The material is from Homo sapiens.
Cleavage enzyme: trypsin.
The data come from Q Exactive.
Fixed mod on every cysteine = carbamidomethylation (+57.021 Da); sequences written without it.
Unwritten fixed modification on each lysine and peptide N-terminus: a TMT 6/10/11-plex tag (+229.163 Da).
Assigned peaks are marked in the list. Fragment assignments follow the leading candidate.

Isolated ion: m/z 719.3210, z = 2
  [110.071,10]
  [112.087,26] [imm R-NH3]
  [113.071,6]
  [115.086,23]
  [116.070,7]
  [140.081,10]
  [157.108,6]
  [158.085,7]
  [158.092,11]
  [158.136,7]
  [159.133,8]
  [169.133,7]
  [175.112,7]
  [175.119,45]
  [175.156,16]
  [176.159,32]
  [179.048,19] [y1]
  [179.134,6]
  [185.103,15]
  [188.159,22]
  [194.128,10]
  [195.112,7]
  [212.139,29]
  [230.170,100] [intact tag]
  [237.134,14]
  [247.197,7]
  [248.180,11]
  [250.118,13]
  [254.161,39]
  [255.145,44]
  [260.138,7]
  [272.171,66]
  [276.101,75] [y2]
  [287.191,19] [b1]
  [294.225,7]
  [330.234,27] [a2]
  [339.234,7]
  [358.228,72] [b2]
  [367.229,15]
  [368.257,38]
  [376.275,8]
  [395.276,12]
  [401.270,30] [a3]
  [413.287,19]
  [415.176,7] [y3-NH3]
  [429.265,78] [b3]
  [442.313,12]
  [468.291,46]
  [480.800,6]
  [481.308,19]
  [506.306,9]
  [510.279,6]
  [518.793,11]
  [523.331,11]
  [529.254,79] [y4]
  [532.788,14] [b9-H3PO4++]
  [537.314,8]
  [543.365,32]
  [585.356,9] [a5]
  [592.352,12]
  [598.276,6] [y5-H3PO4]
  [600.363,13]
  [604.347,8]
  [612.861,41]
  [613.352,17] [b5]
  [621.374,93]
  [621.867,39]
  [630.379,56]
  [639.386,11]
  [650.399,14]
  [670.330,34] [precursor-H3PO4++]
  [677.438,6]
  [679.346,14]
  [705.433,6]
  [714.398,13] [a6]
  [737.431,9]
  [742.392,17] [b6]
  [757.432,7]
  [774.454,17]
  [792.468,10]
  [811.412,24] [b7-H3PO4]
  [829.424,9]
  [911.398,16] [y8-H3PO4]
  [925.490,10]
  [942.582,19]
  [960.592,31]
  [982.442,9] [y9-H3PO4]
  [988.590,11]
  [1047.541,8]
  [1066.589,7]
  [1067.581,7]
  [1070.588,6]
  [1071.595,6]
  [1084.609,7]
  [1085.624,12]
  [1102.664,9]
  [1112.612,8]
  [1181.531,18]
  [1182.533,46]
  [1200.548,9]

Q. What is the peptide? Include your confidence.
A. GAAPSES[+79.9663]PRPC (99%)

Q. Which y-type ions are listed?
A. y1, y2 and y4.